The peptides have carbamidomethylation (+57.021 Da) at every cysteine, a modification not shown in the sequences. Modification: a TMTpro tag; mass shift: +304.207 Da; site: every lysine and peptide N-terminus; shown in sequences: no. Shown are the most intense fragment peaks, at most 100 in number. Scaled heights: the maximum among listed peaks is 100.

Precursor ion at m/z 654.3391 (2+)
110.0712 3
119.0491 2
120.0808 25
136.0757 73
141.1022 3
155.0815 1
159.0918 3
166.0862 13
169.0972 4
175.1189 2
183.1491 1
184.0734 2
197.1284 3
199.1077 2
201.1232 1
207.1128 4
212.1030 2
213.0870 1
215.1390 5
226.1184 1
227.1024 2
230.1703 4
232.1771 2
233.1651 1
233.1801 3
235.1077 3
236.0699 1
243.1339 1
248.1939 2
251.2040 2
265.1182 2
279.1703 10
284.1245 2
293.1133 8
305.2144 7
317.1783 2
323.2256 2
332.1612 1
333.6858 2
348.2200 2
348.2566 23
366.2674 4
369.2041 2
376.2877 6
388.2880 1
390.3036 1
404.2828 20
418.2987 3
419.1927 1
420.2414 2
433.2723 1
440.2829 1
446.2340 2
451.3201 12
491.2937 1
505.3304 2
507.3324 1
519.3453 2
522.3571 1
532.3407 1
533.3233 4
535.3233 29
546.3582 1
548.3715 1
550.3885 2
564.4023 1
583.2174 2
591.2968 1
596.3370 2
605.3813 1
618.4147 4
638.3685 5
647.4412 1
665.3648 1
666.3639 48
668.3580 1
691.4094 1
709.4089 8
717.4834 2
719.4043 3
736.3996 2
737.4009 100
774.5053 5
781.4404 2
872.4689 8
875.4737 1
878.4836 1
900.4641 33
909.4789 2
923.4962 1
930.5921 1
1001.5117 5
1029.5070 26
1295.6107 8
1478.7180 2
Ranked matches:
#1 VMMAYELF [firm, 99%]
PTMs: only the fixed ones
Theoretical neutral mass: 1306.6626 Da
Intensity explained: 71%
Bond coverage: 7 of 7
Specificity: one end was not made by the enzyme
Order not fixed by the main ion series: none
What each peak is:
- imm F, 120.0808
- imm Y, 136.0757
- y(1), 166.0862
- AY-CO internal, 207.1128
- EL-CO internal, 215.1390
- AY internal, 235.1077
- EL internal, 243.1339
- YE-CO internal, 265.1182
- y(2), 279.1703
- YE internal, 293.1133
- cleaved tag, 305.2144
- a(1), 376.2877
- b(1), 404.2828
- a(2), 507.3324
- b(2), 535.3233
- a(3), 638.3685
- b(3), 666.3639
- a(4), 709.4089
- b(4), 737.4009
- a(5), 872.4689
- b(5), 900.4641
- a(6), 1001.5117
- b(6), 1029.5070

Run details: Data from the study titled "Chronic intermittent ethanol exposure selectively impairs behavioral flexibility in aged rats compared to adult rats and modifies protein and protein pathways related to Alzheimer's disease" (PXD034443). Species of origin: Rattus norvegicus. Peptides were produced with trypsin as the protease. Instrument: Q Exactive HF.